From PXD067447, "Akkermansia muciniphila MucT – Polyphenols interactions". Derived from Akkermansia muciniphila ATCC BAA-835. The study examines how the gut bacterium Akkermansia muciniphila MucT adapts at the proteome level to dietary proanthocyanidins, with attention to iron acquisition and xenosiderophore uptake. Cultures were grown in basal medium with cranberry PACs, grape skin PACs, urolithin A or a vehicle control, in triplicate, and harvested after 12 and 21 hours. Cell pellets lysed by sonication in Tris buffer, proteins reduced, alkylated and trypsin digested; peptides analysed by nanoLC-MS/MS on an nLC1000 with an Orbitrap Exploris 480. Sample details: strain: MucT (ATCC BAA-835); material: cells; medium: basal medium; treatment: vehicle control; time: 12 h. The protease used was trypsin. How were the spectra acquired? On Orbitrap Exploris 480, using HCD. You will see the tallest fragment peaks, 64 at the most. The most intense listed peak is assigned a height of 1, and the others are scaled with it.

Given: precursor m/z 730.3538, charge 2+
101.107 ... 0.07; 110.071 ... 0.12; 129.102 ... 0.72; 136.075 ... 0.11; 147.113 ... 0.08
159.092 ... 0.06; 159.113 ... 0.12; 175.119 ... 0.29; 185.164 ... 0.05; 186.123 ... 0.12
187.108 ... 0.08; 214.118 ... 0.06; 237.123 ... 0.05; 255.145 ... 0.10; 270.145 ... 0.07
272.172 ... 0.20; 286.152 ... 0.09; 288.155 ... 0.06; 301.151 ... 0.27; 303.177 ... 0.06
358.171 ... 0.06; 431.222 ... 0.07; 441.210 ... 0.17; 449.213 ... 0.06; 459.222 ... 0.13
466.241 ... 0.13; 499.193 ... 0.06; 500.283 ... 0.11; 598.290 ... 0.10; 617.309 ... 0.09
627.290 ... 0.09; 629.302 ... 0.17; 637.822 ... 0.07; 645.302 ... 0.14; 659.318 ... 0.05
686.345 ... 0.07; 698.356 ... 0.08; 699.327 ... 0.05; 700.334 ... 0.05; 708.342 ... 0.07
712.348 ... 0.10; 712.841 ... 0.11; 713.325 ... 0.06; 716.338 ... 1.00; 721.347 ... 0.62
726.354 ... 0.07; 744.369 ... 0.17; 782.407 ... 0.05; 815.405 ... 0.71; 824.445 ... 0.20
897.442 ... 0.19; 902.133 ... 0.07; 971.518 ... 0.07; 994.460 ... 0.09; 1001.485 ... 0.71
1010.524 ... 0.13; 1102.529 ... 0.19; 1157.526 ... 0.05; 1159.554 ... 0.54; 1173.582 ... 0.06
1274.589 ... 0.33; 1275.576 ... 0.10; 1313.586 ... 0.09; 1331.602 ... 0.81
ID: KGDGTWVSYYQR - 99%
Modifications: none; Formula: C66H94N18O20; Calculated mass: 1458.6892 Da; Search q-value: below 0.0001; Protein: Fucosyltransferase C-terminal domain-containing protein (Amuc_0760, B2UQ61); Observed mass: 1458.693 Da; Order not fixed by the main ion series: none
Peak identities: 101.107 -> a1, 136.075 -> imm. Y, 159.092 -> imm. W, 159.113 -> int. VS-CO, 175.119 -> y1, 186.123 -> b2, 187.108 -> int. VS, 286.152 -> y2-NH3, 301.151 -> b3, 303.177 -> y2, 358.171 -> b4, 431.222 -> a5, 441.210 -> b5-H2O, 449.213 -> y3-NH3, 459.222 -> b5, 466.241 -> y3, 617.309 -> a6, 627.290 -> b6-H2O, 629.302 -> y4, 645.302 -> b6, 716.338 -> y5, 721.347 -> precursor-H2O^2+, 726.354 -> b7-H2O, 744.369 -> b7, 815.405 -> y6, 994.460 -> b9, 1001.485 -> y7, 1102.529 -> y8, 1157.526 -> b10, 1159.554 -> y9, 1274.589 -> y10, 1313.586 -> y11-H2O, 1331.602 -> y11